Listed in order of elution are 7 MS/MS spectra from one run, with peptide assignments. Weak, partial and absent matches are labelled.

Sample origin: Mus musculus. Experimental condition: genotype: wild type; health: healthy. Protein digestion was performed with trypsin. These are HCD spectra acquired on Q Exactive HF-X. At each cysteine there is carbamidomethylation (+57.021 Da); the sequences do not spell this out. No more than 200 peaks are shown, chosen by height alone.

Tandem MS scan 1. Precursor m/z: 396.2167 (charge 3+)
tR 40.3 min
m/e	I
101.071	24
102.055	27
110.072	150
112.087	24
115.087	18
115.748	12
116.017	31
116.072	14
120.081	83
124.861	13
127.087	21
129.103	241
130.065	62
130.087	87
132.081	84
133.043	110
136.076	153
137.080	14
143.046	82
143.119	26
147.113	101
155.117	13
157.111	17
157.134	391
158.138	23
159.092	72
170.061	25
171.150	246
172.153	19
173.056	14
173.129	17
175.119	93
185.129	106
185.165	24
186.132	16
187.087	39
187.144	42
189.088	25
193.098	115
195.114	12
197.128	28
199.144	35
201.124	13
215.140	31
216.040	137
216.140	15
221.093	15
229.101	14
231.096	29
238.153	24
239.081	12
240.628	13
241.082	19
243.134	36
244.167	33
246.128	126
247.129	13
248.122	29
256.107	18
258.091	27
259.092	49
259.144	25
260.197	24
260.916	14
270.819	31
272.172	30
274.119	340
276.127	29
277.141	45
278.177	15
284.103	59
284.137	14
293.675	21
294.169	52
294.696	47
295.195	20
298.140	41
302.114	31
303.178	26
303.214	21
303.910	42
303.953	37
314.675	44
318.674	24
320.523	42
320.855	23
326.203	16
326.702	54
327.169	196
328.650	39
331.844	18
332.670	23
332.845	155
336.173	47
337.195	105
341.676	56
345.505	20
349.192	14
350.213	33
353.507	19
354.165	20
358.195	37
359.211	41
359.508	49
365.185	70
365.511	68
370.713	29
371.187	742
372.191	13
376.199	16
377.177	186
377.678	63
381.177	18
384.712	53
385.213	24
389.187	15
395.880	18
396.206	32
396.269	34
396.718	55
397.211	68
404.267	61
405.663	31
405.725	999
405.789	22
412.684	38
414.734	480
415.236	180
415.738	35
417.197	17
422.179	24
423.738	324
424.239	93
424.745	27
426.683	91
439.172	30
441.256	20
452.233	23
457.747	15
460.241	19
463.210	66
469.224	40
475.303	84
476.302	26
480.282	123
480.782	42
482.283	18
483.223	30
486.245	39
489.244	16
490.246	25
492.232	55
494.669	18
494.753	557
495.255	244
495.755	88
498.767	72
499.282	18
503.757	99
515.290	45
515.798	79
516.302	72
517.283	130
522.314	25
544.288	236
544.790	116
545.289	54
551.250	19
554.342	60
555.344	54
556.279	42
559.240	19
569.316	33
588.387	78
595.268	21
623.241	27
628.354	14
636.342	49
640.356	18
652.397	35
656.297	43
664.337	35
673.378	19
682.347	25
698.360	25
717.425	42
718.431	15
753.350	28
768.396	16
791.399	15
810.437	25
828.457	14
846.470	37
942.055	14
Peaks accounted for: 175.119 = y1 +R, 272.172 = y2 +P, 293.675 = y5(2+) +SAR, 358.195 = y6(2+) +E, 414.734 = y7(2+) +L, 494.753 = y8(2+) +C, 544.288 = y9(2+) +V, 199.144 = b2 +VV, 482.283 = y4-NH3, 569.316 = y5-NH3, 698.360 = y6-NH3, 349.192 = y6-H2O(2+), 486.245 = y8-NH3(2+), 171.150 = a2, 102.055 = Imm-E, 112.087 = Imm-R-NH3, 133.043 = Imm-C(cam), 172.153 = a2 isotope, 415.236 = y7(2+) isotope, 415.738 = y7(2+) 2nd isotope, 495.255 = y8(2+) isotope, 495.755 = y8(2+) 2nd isotope, 544.790 = y9(2+) isotope, 545.289 = y9(2+) 2nd isotope
Sequence: VVCLESARPR
Probability correct: 0.80
Neutral mass: 1185.628 Da

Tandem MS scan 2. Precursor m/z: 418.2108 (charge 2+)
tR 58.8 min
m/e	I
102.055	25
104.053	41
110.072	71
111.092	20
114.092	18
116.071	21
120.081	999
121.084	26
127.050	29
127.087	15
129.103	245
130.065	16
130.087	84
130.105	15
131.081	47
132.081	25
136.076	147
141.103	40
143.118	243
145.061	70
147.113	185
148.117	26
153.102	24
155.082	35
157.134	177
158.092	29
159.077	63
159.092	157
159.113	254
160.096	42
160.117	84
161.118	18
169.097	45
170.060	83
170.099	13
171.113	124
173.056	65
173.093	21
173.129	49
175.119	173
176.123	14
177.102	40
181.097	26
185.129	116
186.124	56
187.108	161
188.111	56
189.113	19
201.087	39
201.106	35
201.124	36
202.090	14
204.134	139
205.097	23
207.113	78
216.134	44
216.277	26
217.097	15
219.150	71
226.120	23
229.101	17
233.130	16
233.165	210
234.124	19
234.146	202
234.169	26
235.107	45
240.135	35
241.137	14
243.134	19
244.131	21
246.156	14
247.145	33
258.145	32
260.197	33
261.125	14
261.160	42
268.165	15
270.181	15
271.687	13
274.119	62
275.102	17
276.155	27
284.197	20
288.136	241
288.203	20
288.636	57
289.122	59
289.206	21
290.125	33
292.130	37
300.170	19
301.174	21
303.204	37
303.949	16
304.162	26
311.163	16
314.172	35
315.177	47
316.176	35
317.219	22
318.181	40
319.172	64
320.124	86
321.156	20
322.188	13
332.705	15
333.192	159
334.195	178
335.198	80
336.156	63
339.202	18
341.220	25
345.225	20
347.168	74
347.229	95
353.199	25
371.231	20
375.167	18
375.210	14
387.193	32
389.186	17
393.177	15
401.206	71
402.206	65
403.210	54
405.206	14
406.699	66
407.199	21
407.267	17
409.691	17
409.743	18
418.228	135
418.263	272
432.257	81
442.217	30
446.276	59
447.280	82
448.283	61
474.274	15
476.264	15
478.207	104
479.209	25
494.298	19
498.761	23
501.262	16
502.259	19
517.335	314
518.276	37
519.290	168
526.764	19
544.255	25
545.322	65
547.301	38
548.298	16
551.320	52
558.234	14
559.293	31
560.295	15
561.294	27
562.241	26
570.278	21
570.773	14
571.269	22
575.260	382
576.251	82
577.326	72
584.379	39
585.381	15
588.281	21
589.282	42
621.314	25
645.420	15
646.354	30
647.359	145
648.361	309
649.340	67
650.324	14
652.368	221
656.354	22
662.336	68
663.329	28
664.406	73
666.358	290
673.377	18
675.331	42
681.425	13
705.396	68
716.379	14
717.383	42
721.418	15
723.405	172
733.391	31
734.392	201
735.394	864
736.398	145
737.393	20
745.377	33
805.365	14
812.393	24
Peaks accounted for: none
Sequence: unidentified
Neutral mass: 834.407 Da
Several fragments fit a peptide of similar m/z: AVFSISGR (2+, m/z 418.73): 171.113 = b2, 175.119 = y1, 318.181 = b3, 319.172 = y3, 432.257 = y4, 519.290 = y5, 666.358 = y6

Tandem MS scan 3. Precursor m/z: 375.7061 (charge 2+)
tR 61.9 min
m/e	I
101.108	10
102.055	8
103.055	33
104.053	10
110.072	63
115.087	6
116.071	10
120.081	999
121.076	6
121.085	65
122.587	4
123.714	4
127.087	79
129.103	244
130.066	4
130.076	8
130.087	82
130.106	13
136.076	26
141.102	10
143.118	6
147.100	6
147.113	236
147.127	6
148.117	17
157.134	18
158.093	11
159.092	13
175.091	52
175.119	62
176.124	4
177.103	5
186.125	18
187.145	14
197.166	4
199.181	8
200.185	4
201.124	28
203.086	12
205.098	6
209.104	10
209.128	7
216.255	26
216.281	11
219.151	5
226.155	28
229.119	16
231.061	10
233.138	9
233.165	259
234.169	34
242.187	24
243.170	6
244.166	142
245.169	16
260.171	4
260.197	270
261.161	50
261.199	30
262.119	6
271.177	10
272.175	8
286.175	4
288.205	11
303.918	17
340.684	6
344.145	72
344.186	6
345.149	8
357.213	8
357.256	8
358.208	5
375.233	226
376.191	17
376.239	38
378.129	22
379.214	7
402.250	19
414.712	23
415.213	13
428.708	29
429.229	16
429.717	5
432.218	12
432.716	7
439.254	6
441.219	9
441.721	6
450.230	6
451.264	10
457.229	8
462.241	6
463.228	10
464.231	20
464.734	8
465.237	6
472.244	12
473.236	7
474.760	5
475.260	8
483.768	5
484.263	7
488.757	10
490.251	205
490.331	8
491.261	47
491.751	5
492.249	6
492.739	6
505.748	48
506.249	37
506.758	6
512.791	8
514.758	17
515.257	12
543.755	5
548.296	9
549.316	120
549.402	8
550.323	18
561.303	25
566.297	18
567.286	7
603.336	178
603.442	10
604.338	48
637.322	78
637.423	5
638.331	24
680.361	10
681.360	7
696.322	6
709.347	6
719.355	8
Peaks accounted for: none
Sequence: unidentified
Neutral mass: 749.398 Da

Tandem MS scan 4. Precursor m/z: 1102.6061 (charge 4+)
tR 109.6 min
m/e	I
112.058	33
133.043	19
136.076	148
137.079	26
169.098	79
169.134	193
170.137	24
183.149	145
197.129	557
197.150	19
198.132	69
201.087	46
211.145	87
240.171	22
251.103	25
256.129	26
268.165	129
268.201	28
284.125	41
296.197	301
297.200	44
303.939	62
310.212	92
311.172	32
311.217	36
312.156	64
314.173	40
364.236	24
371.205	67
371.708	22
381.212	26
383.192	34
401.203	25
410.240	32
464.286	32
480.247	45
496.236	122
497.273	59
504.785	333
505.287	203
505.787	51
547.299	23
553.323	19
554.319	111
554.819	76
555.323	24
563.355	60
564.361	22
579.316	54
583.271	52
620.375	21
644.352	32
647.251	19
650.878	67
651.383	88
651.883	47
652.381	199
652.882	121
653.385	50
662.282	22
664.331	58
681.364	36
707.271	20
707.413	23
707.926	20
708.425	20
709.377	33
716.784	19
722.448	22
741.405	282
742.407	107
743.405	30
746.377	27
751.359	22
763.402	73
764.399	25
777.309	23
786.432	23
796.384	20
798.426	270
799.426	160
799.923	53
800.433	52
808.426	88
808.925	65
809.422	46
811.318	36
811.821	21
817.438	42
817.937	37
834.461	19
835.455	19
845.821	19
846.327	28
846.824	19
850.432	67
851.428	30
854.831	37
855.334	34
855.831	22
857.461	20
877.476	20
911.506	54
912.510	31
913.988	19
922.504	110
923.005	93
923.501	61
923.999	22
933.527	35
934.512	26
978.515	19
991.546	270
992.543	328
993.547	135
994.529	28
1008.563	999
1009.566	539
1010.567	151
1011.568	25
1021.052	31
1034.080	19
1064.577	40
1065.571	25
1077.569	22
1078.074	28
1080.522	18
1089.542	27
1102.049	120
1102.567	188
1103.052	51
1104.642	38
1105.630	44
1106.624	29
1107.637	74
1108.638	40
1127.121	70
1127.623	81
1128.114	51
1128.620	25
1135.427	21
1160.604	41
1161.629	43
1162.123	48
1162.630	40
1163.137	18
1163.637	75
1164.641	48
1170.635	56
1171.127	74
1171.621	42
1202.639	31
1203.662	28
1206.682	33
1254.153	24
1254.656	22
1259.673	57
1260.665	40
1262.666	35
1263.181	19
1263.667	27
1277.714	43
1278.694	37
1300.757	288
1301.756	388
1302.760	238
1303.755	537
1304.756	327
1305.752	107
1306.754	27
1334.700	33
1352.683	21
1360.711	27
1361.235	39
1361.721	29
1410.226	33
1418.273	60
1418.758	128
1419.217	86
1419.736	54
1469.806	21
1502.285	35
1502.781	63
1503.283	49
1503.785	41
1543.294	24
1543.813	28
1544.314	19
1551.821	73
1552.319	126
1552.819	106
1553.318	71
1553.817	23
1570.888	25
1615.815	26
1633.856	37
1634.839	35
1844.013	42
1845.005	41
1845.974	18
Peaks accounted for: none
Sequence: no peptide assigned
Neutral mass: 4406.395 Da

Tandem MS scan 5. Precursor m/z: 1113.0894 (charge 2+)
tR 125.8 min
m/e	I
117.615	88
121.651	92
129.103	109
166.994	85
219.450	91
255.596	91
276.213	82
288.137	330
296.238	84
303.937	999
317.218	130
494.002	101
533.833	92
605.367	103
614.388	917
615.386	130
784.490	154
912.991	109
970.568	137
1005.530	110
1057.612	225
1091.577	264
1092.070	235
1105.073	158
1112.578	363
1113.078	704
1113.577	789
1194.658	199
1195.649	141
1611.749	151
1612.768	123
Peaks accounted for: none
Sequence: no peptide assigned
Neutral mass: 2224.164 Da

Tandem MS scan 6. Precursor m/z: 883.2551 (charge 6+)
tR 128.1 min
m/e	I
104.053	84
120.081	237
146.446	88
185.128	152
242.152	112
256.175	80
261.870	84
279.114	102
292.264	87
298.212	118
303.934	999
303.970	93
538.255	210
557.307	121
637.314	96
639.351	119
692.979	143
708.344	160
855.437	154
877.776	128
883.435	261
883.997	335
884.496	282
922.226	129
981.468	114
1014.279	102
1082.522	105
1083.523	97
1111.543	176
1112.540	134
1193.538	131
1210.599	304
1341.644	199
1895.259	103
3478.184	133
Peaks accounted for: none
Sequence: unidentified
Neutral mass: 5293.487 Da

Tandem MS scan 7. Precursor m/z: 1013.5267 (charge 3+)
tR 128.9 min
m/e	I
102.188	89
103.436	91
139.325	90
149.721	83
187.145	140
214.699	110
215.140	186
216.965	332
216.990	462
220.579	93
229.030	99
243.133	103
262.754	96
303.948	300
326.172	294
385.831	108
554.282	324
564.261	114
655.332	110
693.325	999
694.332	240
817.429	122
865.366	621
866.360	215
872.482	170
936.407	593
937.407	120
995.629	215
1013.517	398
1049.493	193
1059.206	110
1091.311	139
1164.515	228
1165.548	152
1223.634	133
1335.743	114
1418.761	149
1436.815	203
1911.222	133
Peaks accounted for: 693.325 = y5, 865.366 = y7 +GD, 936.407 = y8 +A, 1049.493 = y9 +I, 1164.515 = y10 +D, 215.140 = b2 +TL, 1335.743 = b12, 1436.815 = b13 +T, 1418.761 = b13-H2O, 872.482 = b16-H2O(2+), 187.145 = a2, 243.133 = int LE, 326.172 = int PLD, 554.282 = int PLDID, 694.332 = y5 isotope, 937.407 = y8 isotope
Sequence: TLLETLLVHSLDTPLDIDIAGDPEYER
Probability correct: 0.90
Mods: none
Chemical formula: C135H216N32O47
Calculated mass: 3037.5496 Da
Mass error: +2.9 ppm
Bond coverage: 8 of 26
Neutral mass: 3037.558 Da